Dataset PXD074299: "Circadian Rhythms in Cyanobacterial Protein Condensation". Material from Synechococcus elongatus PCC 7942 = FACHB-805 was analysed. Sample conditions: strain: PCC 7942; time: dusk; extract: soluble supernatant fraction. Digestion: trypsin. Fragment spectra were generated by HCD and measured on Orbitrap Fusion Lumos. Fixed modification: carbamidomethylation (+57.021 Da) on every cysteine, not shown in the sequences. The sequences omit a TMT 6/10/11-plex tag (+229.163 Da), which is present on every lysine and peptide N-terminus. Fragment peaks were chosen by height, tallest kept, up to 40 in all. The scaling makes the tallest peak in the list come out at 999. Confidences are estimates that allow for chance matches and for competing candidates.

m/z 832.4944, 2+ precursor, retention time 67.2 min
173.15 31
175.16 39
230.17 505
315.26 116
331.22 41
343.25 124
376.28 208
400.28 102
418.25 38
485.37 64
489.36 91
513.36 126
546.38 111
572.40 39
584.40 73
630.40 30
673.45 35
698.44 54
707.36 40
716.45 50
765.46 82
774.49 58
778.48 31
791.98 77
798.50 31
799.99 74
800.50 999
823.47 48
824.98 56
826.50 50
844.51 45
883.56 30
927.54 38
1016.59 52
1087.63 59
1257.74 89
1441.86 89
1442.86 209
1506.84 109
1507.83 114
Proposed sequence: IGIANQTTM(ox)LK (confidence 99%)
Mods: oxidation on M9 | Molecular formula: C67[13C]8H132N16[15N]2O21S | Monoisotopic mass: 1662.9744 Da | Error: -0.1 ppm | Matched intensity: 68% | Bond coverage: 9 of 10 | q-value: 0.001 | Source protein: 4-hydroxy-3-methylbut-2-enyl diphosphate reductase (ispH, Q31S64) | Protein's organism: Synechococcus elongatus | Measured neutral mass: 1662.974 Da | Order taken from the database: T8-M9
Peaks accounted for:
* 230.17 = tag ion
* 315.26 = a1
* 343.25 = b1
* 376.28 = y1
* 400.28 = b2
* 485.37 = a3
* 489.36 = y2
* 513.36 = b3
* 572.40 = y3-CH4SO
* 584.40 = b4
* 673.45 = y4-CH4SO
* 698.44 = b5
* 774.49 = y5-CH4SO
* 798.50 = a6
* 800.50 = prec-CH4SO(2+)
* 826.50 = b6
* 927.54 = b7
* 1016.59 = y7-CH4SO
* 1087.63 = y8-CH4SO
* 1257.74 = y10-CH4SO